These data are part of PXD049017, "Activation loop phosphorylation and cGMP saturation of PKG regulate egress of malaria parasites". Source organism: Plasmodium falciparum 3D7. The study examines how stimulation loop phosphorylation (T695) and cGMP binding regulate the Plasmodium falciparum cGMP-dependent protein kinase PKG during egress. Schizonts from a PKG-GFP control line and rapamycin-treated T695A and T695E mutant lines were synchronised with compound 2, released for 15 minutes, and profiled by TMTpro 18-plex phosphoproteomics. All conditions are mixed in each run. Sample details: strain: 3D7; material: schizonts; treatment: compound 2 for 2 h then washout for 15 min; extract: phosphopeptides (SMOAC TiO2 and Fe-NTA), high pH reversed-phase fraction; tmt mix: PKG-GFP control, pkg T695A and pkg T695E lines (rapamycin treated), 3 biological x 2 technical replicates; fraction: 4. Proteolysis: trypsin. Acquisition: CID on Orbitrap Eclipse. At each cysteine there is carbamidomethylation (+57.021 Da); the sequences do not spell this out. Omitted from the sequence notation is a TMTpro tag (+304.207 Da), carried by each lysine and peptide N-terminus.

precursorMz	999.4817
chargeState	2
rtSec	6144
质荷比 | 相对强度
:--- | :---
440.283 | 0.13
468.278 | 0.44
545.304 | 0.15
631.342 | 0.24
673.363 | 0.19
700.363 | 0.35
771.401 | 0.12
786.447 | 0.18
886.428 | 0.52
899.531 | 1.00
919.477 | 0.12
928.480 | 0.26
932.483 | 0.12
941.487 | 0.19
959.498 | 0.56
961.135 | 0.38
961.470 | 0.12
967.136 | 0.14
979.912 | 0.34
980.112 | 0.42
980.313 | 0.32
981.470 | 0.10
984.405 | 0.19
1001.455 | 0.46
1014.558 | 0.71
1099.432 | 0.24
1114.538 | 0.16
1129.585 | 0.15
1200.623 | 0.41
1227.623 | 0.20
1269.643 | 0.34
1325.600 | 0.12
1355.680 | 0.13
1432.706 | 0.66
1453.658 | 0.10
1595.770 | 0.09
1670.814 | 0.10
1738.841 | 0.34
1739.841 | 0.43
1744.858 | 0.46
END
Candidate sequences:
1. YYS[Phospho]ADDLLQTTAPR | 99%
PTMs: phosphorylation on S3
Formula: C79[13C]7H134N19[15N]2O31P
Calculated mass: 1996.9468 Da
Error: +1.0 ppm
Matched intensity: 62%
Bond coverage: 9 of 13
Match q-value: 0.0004
From protein: At4g15545-like C-terminal domain-containing protein (PF3D7_0914400, Q8I308)
Species: Plasmodium falciparum
Observed mass: 1996.949 Da
Identified fragments:
a1 440.283
b1 468.278
y5 545.304
b2 631.342
y6 673.363
b3-98 700.363
b4-98 771.401
y7 786.447
b5-98 886.428
y8 899.531
b5 984.405
b6-98 1001.455
y9 1014.558
b6 1099.432
b7-98 1114.538
y10 1129.585
y11 1200.623
b8-98 1227.623
y12-98 1269.643
b8 1325.600
b9-98 1355.680
y13-98 1432.706
b9 1453.658